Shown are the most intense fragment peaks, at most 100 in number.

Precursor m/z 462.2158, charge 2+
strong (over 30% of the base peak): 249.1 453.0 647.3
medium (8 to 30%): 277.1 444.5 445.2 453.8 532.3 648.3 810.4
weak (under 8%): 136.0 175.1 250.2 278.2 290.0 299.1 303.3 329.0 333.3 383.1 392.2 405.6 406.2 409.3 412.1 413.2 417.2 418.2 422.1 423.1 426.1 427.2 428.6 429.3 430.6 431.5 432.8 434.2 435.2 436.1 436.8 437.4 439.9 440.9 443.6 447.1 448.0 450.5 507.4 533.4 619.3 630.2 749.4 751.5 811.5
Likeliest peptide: LYDDNQR
P(correct): 99%
Mods: none
Calculated mass: 922.4145 Da
Precursor mass error: +2.8 ppm
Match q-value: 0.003
Cleavage: one end was not made by the enzyme
Residues the ladder does not order: N5-R7
Identified fragments: imm(Y) = 136.0, a2 = 249.1, b2 = 277.1, b3 = 392.2, y6^2 = 405.6, y3 = 417.2, prec-18^2 = 453.0, b4 = 507.4, y4 = 532.3, y4 isotope = 533.4, y5 = 647.3, y5 isotope = 648.3, y6 = 810.4, y6 isotope = 811.5

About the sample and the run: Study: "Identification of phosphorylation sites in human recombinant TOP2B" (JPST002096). The origin of the sample is Homo sapiens. Recorded for this sample: strain: HEK293 (protein source); material: recombinant deubiquitinated TOP2B protein, gel band; treatment: ERK2 kinase; method: nano C18 LC-MS/MS, LTQ-Orbitrap Velos Pro, CID top-10. Digestion of the proteins employed trypsin. Dissociation method: CID. Low-resolution MS/MS; allow 0.5 m/z on fragment masses.